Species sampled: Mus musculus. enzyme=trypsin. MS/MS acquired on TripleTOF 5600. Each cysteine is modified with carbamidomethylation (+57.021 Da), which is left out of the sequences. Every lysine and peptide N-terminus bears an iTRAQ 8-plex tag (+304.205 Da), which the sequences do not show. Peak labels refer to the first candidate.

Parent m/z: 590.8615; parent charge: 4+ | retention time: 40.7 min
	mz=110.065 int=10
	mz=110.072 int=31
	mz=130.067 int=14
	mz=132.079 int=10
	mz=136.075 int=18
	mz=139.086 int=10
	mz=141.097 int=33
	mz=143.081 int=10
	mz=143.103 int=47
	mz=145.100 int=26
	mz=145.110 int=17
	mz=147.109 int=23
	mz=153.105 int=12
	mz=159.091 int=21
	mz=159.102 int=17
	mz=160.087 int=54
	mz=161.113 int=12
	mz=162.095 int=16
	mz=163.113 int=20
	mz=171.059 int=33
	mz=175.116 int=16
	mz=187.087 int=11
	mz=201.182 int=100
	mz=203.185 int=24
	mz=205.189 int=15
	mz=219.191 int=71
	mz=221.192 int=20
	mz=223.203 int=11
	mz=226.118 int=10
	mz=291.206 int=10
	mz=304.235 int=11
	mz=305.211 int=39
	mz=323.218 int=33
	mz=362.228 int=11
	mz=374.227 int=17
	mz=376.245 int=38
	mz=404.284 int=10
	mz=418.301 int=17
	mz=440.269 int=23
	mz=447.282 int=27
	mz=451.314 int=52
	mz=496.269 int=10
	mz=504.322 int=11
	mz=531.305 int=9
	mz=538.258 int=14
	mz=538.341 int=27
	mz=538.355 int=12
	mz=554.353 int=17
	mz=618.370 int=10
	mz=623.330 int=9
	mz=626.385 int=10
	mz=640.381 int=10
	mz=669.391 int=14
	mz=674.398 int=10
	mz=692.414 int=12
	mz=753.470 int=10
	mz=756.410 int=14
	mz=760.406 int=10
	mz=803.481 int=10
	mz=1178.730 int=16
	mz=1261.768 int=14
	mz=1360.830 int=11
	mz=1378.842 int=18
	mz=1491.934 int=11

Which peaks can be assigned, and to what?
305.211 (whole tag); 376.245 (b1); 447.282 (b2); 451.314 (y1); 538.355 (y2); 554.353 (b5++); 618.370 (y9-H2O++); 640.381 (b7++); 669.391 (y3); 756.410 (y4); 1178.730 (b6); 1261.768 (b7-H2O); 1360.830 (b8-H2O); 1378.842 (b8); 1491.934 (b9)

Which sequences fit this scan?
AALDKATVLLSMSK
Confidence: 99%
Lower-ranked matches: none

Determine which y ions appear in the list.
y1, y2, y3 and y4.